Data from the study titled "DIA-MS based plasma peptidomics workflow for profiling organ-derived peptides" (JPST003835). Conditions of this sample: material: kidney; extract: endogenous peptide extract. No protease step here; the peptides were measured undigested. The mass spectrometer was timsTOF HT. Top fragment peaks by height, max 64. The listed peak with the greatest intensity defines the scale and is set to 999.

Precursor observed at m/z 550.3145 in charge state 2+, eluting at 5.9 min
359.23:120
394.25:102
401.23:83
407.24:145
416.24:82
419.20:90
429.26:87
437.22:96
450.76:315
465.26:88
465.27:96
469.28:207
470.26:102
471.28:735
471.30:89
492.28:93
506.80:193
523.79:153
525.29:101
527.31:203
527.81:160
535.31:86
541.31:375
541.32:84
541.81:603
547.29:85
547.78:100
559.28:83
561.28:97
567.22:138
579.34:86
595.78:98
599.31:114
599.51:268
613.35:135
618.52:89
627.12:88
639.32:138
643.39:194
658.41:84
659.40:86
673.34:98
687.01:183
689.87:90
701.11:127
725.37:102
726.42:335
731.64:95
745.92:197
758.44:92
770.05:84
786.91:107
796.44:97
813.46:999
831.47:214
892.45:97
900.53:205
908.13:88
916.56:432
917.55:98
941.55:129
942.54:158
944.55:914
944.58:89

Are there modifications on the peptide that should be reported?
No, there is none to report.

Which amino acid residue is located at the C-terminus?
That is histidine (H).

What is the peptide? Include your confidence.
SAKSIRSTLH
Estimated confidence: very strong, 99%
Runners-up: none

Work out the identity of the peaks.
613.35 [y5+], 726.42 [y6+ +I], 813.46 [y7+ +S], 407.24 [y7++], 941.55 [y8+ +K], 471.28 [y8++], 506.80 [y9++ +A], 643.39 [b6+], 831.47 [b8+ +ST], 416.24 [b8++], 944.55 [b9+ +L], 796.44 [y7-NH3+], 469.28 [b5-H2O+], 470.26 [b5-NH3+], 916.56 [a9+], 541.31 [precursor-H2O++], 541.81 [precursor-NH3++]